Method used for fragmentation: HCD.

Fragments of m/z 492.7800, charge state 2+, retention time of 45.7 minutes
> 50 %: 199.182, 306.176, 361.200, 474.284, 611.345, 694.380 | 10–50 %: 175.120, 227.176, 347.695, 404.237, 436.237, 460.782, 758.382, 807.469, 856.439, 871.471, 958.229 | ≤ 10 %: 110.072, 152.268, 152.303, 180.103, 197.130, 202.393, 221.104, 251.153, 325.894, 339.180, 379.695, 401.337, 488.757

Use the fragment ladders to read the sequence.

At charge 2+, a precursor m/z of 492.7800 gives a neutral mass of 983.545 Da.

y series, C-terminal end first, starting from the mass of water plus a proton (19.018):
y1 175.120: +156.102 = R
y2 361.200: +186.080 = W
y3 474.284: +113.084 = L/I
y4 611.345: +137.061 = H
y5 758.382: +147.037 = M(+15.99)
y6 871.471: +113.089 = L/I
Whole peptide (MH+) minus the last y ion: 113.08 = L/I

Calculated mass 983.537 Da; matched peptide ILM[Oxidation]HLWR. The masses do not tell L from I, so that choice is not read from the ladders.

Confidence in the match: almost certain
Peak labels: 110.07 is immonium H, 175.12 is y1, 199.18 is a2, 227.18 is b2, 251.15 is int. HL, 306.18 is y4²⁺, 347.70 is y5-CH4SO²⁺, 361.20 is y2, 379.70 is y5²⁺, 404.24 is y6-CH4SO²⁺, 436.24 is y6²⁺, 460.78 is precursor-CH4SO²⁺, 474.28 is y3, 611.35 is y4, 694.38 is y5-CH4SO, 758.38 is y5, 807.47 is y6-CH4SO, 871.47 is y6